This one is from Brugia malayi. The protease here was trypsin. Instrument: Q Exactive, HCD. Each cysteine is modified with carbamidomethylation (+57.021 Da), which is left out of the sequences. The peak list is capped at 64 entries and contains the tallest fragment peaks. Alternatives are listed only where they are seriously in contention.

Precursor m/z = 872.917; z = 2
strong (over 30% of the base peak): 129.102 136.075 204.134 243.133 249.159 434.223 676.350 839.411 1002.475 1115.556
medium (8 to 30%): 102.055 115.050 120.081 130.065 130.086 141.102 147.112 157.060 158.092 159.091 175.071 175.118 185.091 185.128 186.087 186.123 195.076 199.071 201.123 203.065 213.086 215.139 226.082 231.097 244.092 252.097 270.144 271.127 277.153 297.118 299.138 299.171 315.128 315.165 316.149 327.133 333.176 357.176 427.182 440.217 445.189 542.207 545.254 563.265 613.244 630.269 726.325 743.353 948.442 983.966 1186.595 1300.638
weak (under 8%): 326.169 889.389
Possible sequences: {"SDLENALYYLETEGK": 0.99}
Modified residues: none
Theoretical neutral mass: 1743.8203 Da
Matched intensity: 84%
Backbone bonds with an ion: 13 of 14
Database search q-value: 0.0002
Protein match: BMA-LAM-2, isoform d (bma-lam-2, A0A0J9XNX7)
Residues: 1172-1186
Order not fixed by the main ion series: S1-D2
Interpreted peaks: y1 (147.112), y2 (204.134), y3 (333.176), y4 (434.223), y5 (563.265), y6 (676.350), y7 (839.411), y8 (1002.475), y9 (1115.556), y10 (1186.595), y11 (1300.638), b2 (203.065), b3 (316.149), b4 (445.189), b6 (630.269), b7 (743.353), y1-H2O (129.102), y1-NH3 (130.086), y2-H2O (186.123), y3-H2O (315.165), y5-H2O (545.254), b4-H2O (427.182), b5-NH3 (542.207), b6-NH3 (613.244), b7-NH3 (726.325), b8-NH3 (889.389), a2 (175.071), int. NA-CO (158.092), int. AL (185.128), int. NA (186.087), int. ET-H2O (213.086), int. LE-CO (215.139), int. EN-H2O (226.082), int. ET (231.097), int. LE (243.133), int. EN (244.092), int. LY-CO (249.159), int. LY (277.153), int. ENA-H2O (297.118), int. YY-CO (299.138), int. NAL (299.171), int. ENA (315.128), int. YY (327.133), int. LEN (357.176), int. LYY (440.217), immonium E (102.055), immonium Y (136.075)